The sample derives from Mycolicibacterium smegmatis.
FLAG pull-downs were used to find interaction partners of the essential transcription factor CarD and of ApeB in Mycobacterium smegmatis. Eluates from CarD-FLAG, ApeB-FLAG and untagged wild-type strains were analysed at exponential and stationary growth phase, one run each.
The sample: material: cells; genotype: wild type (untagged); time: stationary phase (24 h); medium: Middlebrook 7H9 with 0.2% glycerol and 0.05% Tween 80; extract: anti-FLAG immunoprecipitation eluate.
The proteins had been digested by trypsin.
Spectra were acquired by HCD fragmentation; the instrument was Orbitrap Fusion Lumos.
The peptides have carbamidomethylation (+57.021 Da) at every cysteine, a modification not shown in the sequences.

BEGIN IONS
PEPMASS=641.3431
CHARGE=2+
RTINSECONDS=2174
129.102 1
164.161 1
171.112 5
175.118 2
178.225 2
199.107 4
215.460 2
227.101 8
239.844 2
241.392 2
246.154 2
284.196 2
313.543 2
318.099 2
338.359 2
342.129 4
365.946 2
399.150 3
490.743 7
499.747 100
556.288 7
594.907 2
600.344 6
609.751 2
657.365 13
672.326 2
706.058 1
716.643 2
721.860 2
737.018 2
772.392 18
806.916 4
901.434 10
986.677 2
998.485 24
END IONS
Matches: {"LGLPEDGPGSIAR": "almost certain"}
Molecular formula: C55H92N16O19
Monoisotopic mass: 1280.6725 Da
Share of listed intensity explained: 87%
Residues whose order the peaks leave open: L1-G2, P8-I11
Labelled peaks: b2 at 171.112, y1 at 175.118, internal-PE-CO at 199.107, internal-PE at 227.101, y2 at 246.154, b3 at 284.196, internal-PED at 342.129, internal-PEDG at 399.150, y10-H2O 2+ at 490.743, y10 2+ at 499.747, y11 2+ at 556.288, y6 at 600.344, y7 at 657.365, y8 at 772.392, y9 at 901.434, y10 at 998.485